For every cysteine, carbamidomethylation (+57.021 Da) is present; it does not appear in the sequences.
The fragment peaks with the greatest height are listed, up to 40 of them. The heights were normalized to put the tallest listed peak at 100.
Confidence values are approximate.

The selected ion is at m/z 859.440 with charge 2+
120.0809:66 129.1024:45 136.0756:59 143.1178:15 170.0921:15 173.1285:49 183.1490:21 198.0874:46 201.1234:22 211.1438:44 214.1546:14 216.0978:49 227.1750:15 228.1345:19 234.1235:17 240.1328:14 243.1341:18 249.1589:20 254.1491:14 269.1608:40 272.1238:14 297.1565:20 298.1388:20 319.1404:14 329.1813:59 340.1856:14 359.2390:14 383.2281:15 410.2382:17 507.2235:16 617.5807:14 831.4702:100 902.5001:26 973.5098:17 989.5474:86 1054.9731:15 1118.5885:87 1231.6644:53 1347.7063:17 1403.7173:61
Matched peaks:
359.2390: y3 +ALR
831.4702: y7
902.5001: y8 +A
989.5474: y9 +S
1118.5885: y10 +E
1231.6644: y11 +I
1403.7173: y13 +GD
216.0978: b3 +GGT
198.0874: b3-H2O
297.1565: b4-H2O
173.1285: internal TV-CO
201.1234: internal TV
243.1341: internal IE
272.1238: internal VGD
120.0809: immonium F
Possible identities:
* GGTVGDIESAPFVEALR (0.99)
PTMs: none; Formula: C75H120N20O26; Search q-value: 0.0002; Neutral mass: 1716.865 Da; Residues whose order the peaks leave open: G1-T3, G5-D6, P11-E14, A15-R17

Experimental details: Species of origin: Saccharomyces cerevisiae. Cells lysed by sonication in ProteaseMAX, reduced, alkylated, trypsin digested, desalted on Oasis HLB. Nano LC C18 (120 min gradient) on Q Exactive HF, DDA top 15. The proteins underwent trypsin digestion. Source instrument: Q Exactive HF.